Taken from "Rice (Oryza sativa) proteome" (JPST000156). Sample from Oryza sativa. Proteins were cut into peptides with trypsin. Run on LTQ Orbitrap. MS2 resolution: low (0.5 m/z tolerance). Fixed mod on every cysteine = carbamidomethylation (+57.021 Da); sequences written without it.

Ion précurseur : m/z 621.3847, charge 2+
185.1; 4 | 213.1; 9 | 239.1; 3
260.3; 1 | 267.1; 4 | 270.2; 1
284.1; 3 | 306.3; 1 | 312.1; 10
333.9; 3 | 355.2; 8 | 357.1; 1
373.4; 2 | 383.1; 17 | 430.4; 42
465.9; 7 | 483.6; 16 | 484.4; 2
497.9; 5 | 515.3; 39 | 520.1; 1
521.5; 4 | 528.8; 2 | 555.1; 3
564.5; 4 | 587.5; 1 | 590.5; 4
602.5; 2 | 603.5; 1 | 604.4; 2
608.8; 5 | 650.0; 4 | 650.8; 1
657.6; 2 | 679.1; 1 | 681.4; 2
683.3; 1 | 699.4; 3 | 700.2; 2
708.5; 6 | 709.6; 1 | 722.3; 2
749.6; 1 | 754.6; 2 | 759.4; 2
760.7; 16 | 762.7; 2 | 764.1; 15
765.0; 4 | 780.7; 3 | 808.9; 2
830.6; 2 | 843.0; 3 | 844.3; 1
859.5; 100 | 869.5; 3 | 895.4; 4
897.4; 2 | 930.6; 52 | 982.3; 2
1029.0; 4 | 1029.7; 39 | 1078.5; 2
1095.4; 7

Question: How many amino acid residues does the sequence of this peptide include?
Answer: 11 residues long.

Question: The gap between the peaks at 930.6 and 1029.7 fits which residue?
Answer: Spacing 99.1 -> valine (V), residue mass 99.1.

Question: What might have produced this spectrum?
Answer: LVVAPQNFIIK (99%)

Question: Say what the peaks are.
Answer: 859.5: y7 | 430.4: y7²⁺ | 930.6: y8 | 465.9: y8²⁺ | 1029.7: y9 | 515.3: y9²⁺ | 213.1: b2 | 312.1: b3 | 383.1: b4 | 869.5: b8 | 185.1: a2 | 284.1: a3